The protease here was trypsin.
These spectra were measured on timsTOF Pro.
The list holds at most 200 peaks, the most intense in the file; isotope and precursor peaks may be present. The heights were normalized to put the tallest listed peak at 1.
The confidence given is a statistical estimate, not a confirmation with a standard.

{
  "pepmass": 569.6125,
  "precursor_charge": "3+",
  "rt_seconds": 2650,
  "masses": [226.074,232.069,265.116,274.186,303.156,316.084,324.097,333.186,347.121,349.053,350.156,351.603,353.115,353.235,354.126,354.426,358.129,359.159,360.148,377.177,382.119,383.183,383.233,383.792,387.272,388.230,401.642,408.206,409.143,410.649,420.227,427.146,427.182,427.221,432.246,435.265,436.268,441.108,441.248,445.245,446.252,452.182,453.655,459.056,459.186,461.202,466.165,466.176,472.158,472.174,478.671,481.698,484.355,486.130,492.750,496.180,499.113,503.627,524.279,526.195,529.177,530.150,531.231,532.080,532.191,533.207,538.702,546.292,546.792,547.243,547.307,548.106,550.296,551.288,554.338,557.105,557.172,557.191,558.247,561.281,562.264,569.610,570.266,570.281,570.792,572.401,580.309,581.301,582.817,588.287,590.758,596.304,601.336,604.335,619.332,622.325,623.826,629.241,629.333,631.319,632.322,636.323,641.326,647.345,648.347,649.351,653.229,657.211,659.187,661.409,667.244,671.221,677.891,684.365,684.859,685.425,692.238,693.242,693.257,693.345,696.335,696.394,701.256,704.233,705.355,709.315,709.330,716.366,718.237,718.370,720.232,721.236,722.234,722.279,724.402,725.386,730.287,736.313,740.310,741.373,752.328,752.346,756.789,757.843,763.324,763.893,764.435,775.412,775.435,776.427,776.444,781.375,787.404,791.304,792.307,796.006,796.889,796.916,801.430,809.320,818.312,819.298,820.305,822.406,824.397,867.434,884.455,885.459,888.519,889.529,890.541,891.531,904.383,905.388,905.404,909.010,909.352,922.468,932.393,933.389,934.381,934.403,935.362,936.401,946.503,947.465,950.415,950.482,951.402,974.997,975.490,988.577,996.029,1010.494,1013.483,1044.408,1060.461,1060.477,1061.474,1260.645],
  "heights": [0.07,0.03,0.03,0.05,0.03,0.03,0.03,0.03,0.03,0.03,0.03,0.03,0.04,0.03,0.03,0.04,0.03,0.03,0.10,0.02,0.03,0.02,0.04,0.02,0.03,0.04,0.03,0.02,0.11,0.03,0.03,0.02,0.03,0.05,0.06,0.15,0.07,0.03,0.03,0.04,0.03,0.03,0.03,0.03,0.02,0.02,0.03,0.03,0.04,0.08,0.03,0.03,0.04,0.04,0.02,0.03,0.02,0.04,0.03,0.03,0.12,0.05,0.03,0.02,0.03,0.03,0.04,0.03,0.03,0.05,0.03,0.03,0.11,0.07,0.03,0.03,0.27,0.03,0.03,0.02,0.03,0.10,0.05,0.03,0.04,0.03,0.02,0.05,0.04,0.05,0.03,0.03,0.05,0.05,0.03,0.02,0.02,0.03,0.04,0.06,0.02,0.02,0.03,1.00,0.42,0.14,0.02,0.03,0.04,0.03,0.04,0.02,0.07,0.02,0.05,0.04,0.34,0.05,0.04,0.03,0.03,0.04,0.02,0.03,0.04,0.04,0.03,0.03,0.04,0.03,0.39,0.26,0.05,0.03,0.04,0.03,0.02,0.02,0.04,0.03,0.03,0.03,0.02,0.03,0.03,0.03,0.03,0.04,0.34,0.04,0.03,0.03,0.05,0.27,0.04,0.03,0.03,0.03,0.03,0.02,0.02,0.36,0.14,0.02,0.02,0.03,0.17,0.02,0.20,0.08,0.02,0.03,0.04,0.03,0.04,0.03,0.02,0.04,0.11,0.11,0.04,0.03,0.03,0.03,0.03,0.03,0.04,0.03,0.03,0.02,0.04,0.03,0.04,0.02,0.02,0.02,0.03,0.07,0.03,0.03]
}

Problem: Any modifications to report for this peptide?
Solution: Yep: cyclisation to pyroglutamate on the N-terminus and carbamidomethylation on C5.

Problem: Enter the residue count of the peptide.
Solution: Residue count: 15.

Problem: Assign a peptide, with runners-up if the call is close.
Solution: (pyro)-QNGGC(cam)GYVLKPDFLR
ID confidence: secure

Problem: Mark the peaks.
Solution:
435.27,y3
550.30,y4
647.35,y5
775.44,y6
388.23,y6^2
888.52,y7
604.34,y10^2
684.37,y11^2
741.37,y13^2
557.17,b6
720.23,b7
819.30,b8
932.39,b9
1060.48,b10
629.33,y5-H2O
757.84,b14-H2O^2
529.18,a6
692.24,a7
791.30,a8
904.38,a9
569.61,prec^3
436.27,y3+i
648.35,y5+i
649.35,y5+2i
693.24,a7+i
721.24,b7+i
722.23,b7+2i
776.44,y6+i
792.31,a8+i
820.31,b8+i
889.53,y7+i
905.39,a9+i
933.39,b9+i
1061.47,b10+i